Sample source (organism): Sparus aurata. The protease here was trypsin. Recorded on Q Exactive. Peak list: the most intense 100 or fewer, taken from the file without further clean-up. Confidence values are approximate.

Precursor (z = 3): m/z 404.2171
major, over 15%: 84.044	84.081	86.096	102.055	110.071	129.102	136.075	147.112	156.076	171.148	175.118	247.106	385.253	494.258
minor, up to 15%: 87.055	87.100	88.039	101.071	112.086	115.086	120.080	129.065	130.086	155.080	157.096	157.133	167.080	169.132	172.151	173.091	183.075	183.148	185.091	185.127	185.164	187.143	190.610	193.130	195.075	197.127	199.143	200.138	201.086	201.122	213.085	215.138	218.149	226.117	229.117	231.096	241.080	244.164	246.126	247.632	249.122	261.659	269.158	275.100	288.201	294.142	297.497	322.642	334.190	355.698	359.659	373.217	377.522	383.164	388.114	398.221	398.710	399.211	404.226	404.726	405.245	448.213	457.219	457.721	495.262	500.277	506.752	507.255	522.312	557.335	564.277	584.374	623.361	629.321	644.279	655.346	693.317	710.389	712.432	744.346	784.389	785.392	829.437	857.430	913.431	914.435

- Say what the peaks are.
  156.076 y1+
269.158 y2+
655.346 y5+
784.389 y6+
913.431 y7+
457.219 y7++
506.752 y8++
199.143 b2+
448.213 y7-H2O++
398.221 b7-H2O++
398.710 b7-NH3++
171.148 a2+
500.277 int. TREI
84.044 Imm-E-H2O
86.096 Imm-L/I
102.055 Imm-E
110.071 Imm-H
112.086 Imm-R-NH3
87.100 Imm-L/I iso1
172.151 a2+ iso1
399.211 b7-NH3++ iso1
457.721 y7++ iso1
507.255 y8++ iso1
785.392 y6+ iso1
914.435 y7+ iso1

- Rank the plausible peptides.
  VVVEETREIH (very high, 99%)
Probably co-isolated: EEM(ox)PSTHPIR [z=3] - y1+ 175.118, y2+ 288.201, y3+ 385.253, y4+ 522.312, y5+ 623.361, y6+ 710.389